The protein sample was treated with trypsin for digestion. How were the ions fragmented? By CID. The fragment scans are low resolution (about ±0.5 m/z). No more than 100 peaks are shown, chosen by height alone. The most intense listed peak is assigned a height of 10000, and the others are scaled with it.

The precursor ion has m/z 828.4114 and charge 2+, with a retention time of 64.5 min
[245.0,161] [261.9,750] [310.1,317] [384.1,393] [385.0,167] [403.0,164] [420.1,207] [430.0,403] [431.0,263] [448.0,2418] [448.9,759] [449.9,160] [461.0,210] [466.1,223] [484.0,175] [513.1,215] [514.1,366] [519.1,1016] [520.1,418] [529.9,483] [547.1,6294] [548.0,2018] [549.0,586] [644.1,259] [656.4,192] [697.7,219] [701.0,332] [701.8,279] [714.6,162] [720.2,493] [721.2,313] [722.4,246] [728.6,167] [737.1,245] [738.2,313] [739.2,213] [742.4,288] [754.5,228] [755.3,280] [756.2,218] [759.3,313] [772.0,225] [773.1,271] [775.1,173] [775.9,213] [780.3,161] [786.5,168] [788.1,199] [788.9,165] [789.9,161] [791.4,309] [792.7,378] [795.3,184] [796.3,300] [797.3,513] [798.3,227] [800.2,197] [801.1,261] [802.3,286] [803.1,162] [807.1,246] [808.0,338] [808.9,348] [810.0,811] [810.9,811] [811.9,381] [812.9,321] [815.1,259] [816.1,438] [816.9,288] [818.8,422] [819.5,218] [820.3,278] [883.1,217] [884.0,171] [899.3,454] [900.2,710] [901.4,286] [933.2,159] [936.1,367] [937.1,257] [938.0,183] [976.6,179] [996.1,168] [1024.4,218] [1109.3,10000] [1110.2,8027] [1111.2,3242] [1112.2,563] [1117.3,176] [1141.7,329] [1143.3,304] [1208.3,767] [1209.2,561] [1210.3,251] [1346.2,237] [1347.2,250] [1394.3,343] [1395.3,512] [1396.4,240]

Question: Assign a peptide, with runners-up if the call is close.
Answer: NM[Oxidation]WVPEYPTLVYK
How sure: fairly confident

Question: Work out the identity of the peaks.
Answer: [(261.9, "b2"), (310.1, "y2"), (420.1, "a3"), (430.0, "b3-H2O"), (448.0, "b3"), (448.9, "b3+i"), (519.1, "a4"), (547.1, "b4"), (548.0, "b4+i"), (644.1, "b5"), (720.2, "y6"), (773.1, "b6"), (936.1, "b7"), (937.1, "b7+i"), (1109.3, "y9"), (1110.2, "y9+i")]

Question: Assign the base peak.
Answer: The m/z 1109.3 peak is y9, meaning the last 9 residues (PEYPTLVYK), charge 1+.

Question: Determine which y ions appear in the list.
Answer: y2, y6 and y9.

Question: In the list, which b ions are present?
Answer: b2, b3, b4, b5, b6 and b7.

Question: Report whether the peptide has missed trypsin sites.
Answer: No site was missed.